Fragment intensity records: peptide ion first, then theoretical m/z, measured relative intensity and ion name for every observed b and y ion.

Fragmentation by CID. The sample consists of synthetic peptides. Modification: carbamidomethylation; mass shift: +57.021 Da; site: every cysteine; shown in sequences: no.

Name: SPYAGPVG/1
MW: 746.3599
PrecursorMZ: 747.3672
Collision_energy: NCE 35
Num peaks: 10
272.16 16 y3+
329.18 22 y4+
348.16 19 b3+
400.22 26 y5+
419.19 29 b4+
476.21 53 b5+
563.28 30 y6+
573.27 7 b6+
660.34 5 y7+
672.34 100 b7+

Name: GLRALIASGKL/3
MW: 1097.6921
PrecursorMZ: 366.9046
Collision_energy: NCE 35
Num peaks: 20
159.11 2 y3++
202.63 7 y4++
238.15 49 y5++
256.17 21 b5++
294.69 15 y6++
312.71 100 b6++
317.22 20 y3+
327.21 3 b3+
348.23 36 b7++
351.23 3 y7++
391.75 16 b8++
398.25 2 b4+
404.25 59 y4+
464.80 3 y9++
475.29 80 y5+
484.31 6 b10++
511.34 36 b5+
588.37 5 y6+
624.42 32 b6+
695.46 3 b7+

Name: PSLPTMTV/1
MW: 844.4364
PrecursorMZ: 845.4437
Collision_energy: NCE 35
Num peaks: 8
298.18 1 b3+
350.17 3 y3+
395.23 2 b4+
496.28 5 b5+
548.27 100 y5+
627.32 29 b6+
661.36 23 y6+
728.36 29 b7+